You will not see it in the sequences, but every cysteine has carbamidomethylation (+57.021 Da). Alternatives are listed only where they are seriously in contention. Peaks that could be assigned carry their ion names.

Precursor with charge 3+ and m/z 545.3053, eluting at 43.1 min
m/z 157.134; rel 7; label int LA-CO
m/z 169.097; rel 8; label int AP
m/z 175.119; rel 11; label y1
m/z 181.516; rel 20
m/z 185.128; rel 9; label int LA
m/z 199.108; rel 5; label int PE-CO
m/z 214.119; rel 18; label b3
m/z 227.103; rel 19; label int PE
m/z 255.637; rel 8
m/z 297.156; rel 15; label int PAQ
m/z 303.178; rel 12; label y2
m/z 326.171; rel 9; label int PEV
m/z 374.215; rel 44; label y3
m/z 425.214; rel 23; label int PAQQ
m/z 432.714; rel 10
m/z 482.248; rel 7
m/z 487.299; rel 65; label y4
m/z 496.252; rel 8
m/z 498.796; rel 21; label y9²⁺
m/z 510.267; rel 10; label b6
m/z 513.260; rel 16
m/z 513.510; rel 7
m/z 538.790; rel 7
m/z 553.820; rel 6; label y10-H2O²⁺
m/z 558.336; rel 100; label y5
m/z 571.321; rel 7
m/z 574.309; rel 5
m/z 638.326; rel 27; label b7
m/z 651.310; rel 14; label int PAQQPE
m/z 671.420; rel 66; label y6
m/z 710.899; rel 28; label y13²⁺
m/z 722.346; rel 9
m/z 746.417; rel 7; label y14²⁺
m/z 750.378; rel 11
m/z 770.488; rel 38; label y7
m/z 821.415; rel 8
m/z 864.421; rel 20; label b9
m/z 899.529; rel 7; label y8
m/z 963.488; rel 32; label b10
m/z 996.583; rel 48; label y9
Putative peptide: AAAPAQQPEVLALAQR, 0.99
Chemical formula: C71H120N22O22
Calculated monoisotopic mass: 1632.8948 Da
Precursor mass error: -0.4 ppm
Share of listed intensity explained: 85%
Source protein: Cilia- and flagella-associated protein 46 (CFAP46, A8ICS9)
Position in protein: 2187-2202
Species: Chlamydomonas reinhardtii
Neutral mass: 1632.894 Da
Order not shown by the fragments: P4-Q6

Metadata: Sample origin: Chlamydomonas reinhardtii. The sample: strain: CC-4422 (dhc1b-3, mt+); genotype: dhc1b-3 temperature-sensitive dynein-2 heavy chain mutant; material: cilia; treatment: 34 °C for 10 hours, in situ DSSO cross-linking; medium: Tris-acetate-phosphate (TAP); extract: DSSO cross-linked peptides, size exclusion chromatography fraction; fraction: SEC C4. Peptides were produced with trypsin as the protease. The data come from Orbitrap Eclipse.